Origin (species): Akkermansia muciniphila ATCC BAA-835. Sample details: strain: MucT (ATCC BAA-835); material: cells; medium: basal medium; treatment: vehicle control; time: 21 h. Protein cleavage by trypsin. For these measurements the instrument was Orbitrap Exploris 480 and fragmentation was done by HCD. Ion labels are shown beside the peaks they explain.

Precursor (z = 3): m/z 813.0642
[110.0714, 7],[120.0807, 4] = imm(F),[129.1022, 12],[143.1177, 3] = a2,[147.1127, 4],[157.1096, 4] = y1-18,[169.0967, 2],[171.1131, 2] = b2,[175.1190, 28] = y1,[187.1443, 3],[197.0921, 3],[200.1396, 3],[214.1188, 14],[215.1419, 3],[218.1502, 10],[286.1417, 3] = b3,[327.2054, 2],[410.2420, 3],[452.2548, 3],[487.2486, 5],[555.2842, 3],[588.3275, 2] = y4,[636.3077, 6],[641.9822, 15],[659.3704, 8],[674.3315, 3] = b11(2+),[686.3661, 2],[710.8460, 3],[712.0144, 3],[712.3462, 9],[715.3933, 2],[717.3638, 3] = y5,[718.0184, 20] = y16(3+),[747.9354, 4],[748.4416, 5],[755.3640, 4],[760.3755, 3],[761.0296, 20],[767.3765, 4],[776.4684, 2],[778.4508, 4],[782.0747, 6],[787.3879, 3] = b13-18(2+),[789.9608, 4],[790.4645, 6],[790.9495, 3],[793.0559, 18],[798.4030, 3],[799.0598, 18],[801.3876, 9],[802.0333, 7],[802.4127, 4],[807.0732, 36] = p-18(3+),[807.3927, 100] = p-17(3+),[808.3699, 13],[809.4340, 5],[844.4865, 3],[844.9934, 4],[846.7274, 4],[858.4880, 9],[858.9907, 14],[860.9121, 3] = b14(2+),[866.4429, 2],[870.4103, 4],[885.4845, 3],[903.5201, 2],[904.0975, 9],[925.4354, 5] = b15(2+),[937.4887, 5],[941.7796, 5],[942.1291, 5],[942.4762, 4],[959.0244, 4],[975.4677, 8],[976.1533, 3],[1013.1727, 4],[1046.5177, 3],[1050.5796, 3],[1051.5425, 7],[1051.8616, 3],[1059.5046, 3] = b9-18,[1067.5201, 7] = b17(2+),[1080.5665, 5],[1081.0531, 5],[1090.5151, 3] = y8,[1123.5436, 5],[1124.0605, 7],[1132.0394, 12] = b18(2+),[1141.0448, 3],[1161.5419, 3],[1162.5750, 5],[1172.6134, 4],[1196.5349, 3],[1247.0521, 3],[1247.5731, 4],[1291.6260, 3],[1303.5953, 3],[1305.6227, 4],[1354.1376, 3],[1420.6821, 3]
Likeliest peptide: GLDIDMERFNRLMEEQRER - probable, 90%
Modifications: none
Calculated mass: 2436.1638 Da
Matched intensity: 35%
Bonds covered: 7 of 18
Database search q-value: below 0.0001
Protein: Alanine--tRNA ligase (alaS, B2UKT4)
Position in protein: 447-465
Species: Akkermansia muciniphila
Precursor neutral mass: 2436.171 Da